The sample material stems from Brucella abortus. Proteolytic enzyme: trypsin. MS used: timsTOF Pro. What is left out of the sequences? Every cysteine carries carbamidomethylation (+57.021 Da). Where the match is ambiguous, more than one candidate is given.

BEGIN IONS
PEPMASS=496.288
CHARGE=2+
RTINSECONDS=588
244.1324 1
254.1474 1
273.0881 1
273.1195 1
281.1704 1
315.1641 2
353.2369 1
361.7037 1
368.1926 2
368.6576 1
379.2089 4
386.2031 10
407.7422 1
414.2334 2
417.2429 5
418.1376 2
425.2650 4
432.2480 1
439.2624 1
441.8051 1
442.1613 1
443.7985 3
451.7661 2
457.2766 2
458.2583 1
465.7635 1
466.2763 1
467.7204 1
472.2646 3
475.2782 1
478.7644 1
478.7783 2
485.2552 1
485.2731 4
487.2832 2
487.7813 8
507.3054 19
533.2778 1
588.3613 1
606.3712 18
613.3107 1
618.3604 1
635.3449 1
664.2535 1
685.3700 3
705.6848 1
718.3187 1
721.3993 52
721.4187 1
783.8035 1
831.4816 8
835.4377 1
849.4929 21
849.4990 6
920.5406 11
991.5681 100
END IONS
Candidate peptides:
#1 AAKDVKFGR (almost certain)
Monoisotopic mass: 990.5611 Da
Matched intensity: 79%
Source protein: Chaperonin GroEL (groEL, P0CB35)
Order not shown by the fragments: F7-R9
Peak identities:
| m/z | ion |
|---|---|
| 379.21 | y3 |
| 507.31 | y4 |
| 606.37 | y5 |
| 721.40 | y6 |
| 849.49 | y7 |
| 920.54 | y8 |
| 386.20 | b4 |
| 485.27 | b5 |
| 831.48 | y7-H2O |
| 451.77 | y8-H2O²⁺ |
| 254.15 | b3-NH3 |
| 368.19 | b4-H2O |
| 457.28 | a5 |
| 487.28 | prec-H2O²⁺ |
| 991.57 | prec |
| 315.16 | int(AKD) |
| 414.23 | int(AKDV) |